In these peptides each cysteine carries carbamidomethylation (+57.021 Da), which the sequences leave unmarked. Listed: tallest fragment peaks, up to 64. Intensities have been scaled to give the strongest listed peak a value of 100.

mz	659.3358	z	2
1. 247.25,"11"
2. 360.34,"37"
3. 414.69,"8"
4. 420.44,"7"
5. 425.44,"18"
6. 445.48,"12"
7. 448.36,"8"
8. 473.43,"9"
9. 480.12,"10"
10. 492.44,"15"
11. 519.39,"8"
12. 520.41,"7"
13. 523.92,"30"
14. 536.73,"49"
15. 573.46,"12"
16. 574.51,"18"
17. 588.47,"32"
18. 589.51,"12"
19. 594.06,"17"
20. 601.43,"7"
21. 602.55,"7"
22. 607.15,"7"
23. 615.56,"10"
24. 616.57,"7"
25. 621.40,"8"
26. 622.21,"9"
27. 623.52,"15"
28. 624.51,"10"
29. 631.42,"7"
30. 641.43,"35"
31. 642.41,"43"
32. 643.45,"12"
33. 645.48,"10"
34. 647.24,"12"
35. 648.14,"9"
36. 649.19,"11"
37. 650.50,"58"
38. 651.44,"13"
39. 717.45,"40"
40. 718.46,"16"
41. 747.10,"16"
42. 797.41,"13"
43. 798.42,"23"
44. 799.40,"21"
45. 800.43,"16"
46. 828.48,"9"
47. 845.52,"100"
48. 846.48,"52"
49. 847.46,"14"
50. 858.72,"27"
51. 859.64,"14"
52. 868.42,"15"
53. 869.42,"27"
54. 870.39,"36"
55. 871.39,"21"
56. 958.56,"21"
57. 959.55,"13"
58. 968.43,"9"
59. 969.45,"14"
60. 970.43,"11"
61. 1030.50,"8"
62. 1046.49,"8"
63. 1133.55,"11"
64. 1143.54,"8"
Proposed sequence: MDLIQEYHLR
Estimated confidence: very high
Modified residues: none
Chemical formula: C58H92N16O17S
Backbone bonds with an ion: 9 of 9
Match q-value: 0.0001
Neutral mass: 1316.657 Da
Residues whose order the peaks leave open: none
Fragment assignments: b2 247.25, b3 360.34, y3 425.44, b4 473.43, y7²⁺ 480.12, y8²⁺ 536.73, a5 573.46, y4 588.47, y4 M+1 589.51, y9²⁺ 594.06, b5 601.43, parent-H2O²⁺ 650.50, y5 717.45, y5 M+1 718.46, y6-NH3 828.48, y6 845.52, y6 M+1 846.48, y7 958.56, y7 M+1 959.55, b8 1030.50, b9 1143.54

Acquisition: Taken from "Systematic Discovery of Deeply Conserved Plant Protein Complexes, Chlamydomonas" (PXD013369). The biological source of the sample is Chlamydomonas reinhardtii. Recorded for this sample: run type: fraction series; material: whole cells; fraction: 50. The protease here was trypsin. Dissociation method: CID. Fragment m/z values are accurate only to about 0.5.